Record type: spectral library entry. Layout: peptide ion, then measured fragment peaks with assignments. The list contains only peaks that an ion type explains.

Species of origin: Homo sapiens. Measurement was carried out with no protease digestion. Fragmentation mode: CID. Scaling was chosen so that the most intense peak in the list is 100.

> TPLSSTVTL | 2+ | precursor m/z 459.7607
> '132.102','3.5' (y1)
> '215.139','5.9' (y2-H2O)
> '233.149','71.6' (y2)
> '312.192','1.8' (b3)
> '332.219','1.5' (y3)
> '385.208','3.2' (int PLSS)
> '415.254','5.0' (y4-H2O)
> '433.266','1.5' (y4)
> '486.258','1.6' (b5)
> '587.303','3.6' (b6)
> '589.318','7.7' (y6-H2O)
> '668.363','17.0' (b7-H2O)
> '686.372','80.7' (b7)
> '702.403','5.5' (y7-H2O)
> '769.409','16.7' (b8-H2O)
> '787.420','100.0' (b8)
Reliability: 0.99